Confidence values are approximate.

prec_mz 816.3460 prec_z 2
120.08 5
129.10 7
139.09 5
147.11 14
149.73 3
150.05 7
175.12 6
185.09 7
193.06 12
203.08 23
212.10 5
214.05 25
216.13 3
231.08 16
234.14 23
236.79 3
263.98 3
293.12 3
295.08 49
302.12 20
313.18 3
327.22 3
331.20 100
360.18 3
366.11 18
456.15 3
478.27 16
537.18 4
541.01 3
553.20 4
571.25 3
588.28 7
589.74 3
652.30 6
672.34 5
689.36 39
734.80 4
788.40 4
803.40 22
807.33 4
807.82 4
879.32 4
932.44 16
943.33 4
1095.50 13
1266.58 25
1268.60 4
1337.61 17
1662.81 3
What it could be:
1) M(ox)M(ox)AGNYENPNFPSK: 99%
Formula: C69H102N18O24S2 | Intensity explained: 74% | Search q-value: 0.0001 | Residues whose order the peaks leave open: G4-N5, P9-N10
Peaks accounted for: Imm-F = 120.08; y1-H2O = 129.10; y1 = 147.11; int PS = 185.09; int NP = 212.10; y2-H2O = 216.13; b2-CH4SO = 231.08; y2 = 234.14; b2 = 295.08; b3-CH4SO = 302.12; y3-H2O = 313.18; y3 = 331.20; b3 = 366.11; y4 = 478.27; b5 = 537.18; y6-NH3 = 672.34; y6 = 689.36; y7 = 803.40; y8 = 932.44; b8 = 943.33; y9 = 1095.50; y11 = 1266.58; y12 = 1337.61

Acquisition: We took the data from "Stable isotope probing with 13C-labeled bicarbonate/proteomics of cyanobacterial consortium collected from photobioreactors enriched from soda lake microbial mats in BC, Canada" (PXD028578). Conditions of this sample: organism: cyanobacterial consortium (Candidatus Phormidium alkaliphilum with heterotrophic bacteria); material: cell pellet; treatment: 13C-bicarbonate (2% 13C); setting: stirred photobioreactor, 16:8 h light:dark. Protease: trypsin. Fragmentation: HCD; instrument: Q Exactive.